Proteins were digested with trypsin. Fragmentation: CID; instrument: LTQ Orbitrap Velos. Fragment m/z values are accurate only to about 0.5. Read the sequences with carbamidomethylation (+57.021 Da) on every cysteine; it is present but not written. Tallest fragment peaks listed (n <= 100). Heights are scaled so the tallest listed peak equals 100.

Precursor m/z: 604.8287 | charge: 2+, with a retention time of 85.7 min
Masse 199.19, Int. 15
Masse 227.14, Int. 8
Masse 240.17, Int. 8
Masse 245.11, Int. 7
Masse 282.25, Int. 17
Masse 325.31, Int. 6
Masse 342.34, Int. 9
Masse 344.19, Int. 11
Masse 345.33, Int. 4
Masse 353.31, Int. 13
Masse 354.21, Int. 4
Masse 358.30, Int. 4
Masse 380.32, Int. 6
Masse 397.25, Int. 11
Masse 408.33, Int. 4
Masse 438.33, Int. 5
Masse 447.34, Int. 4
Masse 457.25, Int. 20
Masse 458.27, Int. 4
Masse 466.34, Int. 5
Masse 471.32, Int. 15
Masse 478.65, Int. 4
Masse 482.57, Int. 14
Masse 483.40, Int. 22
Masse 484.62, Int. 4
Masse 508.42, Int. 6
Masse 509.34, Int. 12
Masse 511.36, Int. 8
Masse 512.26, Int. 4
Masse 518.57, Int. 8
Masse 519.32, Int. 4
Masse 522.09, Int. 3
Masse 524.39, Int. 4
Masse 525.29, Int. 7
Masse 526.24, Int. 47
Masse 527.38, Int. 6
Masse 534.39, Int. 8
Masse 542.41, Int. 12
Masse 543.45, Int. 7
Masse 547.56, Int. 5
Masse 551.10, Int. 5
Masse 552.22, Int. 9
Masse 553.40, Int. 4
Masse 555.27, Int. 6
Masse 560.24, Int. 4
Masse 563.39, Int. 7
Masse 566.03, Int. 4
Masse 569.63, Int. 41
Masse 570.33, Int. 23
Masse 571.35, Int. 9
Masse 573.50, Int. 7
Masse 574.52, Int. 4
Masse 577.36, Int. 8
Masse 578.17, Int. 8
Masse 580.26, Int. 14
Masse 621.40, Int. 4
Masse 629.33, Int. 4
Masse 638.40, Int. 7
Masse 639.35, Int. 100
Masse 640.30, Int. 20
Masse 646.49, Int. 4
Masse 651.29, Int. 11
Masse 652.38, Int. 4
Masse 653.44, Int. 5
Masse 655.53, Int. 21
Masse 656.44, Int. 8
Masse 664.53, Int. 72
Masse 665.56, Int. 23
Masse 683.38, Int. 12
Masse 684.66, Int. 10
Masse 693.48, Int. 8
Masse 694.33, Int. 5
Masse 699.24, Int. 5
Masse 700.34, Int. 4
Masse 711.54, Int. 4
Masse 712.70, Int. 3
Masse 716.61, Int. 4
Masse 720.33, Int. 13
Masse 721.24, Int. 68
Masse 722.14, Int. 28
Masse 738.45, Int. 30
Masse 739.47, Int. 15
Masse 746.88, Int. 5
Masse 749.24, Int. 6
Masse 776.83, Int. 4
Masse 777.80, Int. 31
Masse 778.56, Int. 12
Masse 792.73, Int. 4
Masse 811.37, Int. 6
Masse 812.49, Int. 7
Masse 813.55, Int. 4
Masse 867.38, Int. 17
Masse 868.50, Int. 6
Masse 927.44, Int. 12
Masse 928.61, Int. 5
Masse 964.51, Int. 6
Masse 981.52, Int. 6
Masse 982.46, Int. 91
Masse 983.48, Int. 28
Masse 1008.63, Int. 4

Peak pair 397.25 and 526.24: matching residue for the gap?
The distance between the peaks is 128.99, which fits the residue mass of glutamate (E), 129.04.

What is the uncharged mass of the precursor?
Taking the proton mass 1.00728 off the m/z and then multiplying by 2 gives 1207.643 Da.

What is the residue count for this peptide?
Its length is 10 residues.

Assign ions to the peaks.
a_2	199.19
b_2	227.14
y_2	282.25
b_3	342.34
y_3	397.25
b_4	471.32
y_4-NH3	509.34
y_4	526.24
y_4 isotope	527.38
b_5-H2O	552.22
b_5-H2O isotope	553.40
b_5	570.33
b_5 isotope	571.35
y_5-H2O	621.40
y_5	639.35
y_5 isotope	640.30
b_6	683.38
y_6	738.45
y_6 isotope	739.47
b_7	812.49
b_7 isotope	813.55
y_7	867.38
y_7 isotope	868.50
b_8	927.44
b_8 isotope	928.61
y_8-H2O	964.51
y_8	982.46
y_8 isotope	983.48

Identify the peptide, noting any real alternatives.
* LIDEVIEDTR[Label:13C(6)] (firm, 99%)

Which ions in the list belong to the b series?
b2, b3, b4, b5, b6, b7 and b8.

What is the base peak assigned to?
That's y_5 at m/z 639.35, in other words the last 5 residues (IEDTR), charge 1+.